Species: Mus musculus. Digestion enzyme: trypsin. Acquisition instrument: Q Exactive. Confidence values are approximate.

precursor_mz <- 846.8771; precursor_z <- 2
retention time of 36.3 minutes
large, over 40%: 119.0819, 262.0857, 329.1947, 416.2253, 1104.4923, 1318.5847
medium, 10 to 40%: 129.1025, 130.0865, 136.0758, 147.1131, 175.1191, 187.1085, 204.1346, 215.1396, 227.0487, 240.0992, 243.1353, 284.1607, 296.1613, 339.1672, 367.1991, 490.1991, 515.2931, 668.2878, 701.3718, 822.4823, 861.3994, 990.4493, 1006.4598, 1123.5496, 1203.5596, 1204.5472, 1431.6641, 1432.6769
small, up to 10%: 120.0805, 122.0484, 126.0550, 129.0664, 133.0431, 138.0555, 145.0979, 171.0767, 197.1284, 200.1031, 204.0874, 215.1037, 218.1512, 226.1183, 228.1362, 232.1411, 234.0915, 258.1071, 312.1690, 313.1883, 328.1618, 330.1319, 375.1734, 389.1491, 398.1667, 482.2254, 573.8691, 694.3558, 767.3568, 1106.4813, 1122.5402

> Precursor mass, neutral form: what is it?
Subtract 1.00728 from the m/z and multiply the result by 2: 1691.740 Da.

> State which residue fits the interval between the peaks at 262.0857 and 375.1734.
The spacing comes out at 113.0877. That corresponds to leucine or isoleucine (L/I), residue mass 113.0841.

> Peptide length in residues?
14 amino acid residues.

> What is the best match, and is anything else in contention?
TC(cam)IDVNEC(cam)WVSPGR 0.99

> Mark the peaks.
y1 175.1191
y2 232.1411
y3 329.1947
y4 416.2253
y5 515.2931
y6 701.3718
y7 861.3994
y8 990.4493
y9 1104.4923
y10 1203.5596
y11 1318.5847
y12 1431.6641
b2 262.0857
b3 375.1734
b4 490.1991
y3-NH3 312.1690
a2 234.0915
int(VS) 187.1085
int(DV) 215.1037
int(VSP) 284.1607
int(C(cam)ID) 389.1491
imm(C(cam)) 133.0431
y12 isotope 1432.6769

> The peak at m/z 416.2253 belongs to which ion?
m/z 416.2253 is due to y4, that is, the last 4 residues (SPGR), charge 1+.

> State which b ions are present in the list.
b2, b3 and b4.

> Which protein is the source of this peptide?
Fibulin-2 (Fbln2, P37889), residues 935 to 948.

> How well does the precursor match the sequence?
Calculated m/z: 846.8771; error: 0.0 ppm.